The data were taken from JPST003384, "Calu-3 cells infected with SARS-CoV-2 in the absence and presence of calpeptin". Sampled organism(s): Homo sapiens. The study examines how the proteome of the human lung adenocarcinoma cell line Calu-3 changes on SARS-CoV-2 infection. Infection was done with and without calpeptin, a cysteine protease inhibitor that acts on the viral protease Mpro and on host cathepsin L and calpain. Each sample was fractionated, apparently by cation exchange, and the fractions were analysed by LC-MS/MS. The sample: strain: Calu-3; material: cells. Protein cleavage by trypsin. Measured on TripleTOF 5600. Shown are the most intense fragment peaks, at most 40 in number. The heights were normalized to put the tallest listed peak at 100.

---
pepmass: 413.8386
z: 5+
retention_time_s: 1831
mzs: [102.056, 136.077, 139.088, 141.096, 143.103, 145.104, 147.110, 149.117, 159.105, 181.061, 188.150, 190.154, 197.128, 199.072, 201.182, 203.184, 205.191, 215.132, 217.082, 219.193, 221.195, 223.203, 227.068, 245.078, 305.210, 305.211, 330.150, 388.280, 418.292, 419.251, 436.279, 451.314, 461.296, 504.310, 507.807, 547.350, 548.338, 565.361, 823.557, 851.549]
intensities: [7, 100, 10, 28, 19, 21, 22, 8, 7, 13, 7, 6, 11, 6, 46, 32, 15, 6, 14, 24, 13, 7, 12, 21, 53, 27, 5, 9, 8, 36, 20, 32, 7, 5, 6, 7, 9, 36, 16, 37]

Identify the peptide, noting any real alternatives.
[iTRAQ8plex]-NK[iTRAQ8plex]YEDEINK[iTRAQ8plex], firm, 99%

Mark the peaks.
136.08 imm Y, 305.21 whole tag, 419.25 b1, 451.31 y1, 507.81 b3++, 547.35 y2-H2O, 565.36 y2, 823.56 a2, 851.55 b2

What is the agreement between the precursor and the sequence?
The calculated m/z comes out at 413.8397, for an error of -2.6 ppm.

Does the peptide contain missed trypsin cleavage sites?
The sequence shows 1: after K2.